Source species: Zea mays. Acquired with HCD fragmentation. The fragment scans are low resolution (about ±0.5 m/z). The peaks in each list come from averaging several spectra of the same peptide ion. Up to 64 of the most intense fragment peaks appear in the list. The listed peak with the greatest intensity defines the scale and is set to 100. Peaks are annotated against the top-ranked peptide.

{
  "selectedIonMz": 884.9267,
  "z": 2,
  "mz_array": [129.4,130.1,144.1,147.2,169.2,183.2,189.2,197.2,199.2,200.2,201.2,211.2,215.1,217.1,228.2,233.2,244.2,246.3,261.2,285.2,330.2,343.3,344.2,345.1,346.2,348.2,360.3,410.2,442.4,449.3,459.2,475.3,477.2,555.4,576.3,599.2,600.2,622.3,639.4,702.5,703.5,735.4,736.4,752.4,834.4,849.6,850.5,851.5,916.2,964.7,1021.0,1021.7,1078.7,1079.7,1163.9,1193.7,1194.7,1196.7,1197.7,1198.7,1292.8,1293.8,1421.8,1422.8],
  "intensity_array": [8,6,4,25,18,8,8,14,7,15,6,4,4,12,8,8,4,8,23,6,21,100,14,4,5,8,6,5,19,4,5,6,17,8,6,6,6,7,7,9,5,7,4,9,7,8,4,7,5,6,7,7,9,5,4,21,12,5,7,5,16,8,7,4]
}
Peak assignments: {"y3": 343.3, "y1": 147.2, "y10": 1193.7, "b3-H2O": 330.2, "y4": 442.4, "b4": 477.2, "y11": 1292.8, "y10 iso1": 1194.7, "b2": 217.1, "y6": 702.5, "y9": 1078.7, "y2": 246.3, "y11 iso1": 1293.8, "y2-H2O": 228.2, "y5": 555.4, "a2": 189.2, "b3": 348.2, "y7": 849.6, "b2-H2O": 199.2, "y12": 1421.8, "b5": 576.3, "y8": 964.7, "y1-NH3": 130.1, "b4-H2O": 459.2, "y9 iso1": 1079.7, "y6 iso1": 703.5, "a4": 449.3, "y7 iso1": 850.5, "y12 iso1": 1422.8}
Assignment: DTMEVDNDFFLVPVK
Certainty: very high, 99%
Chemical formula: C80H121N17O26S; Bond coverage: 13 of 14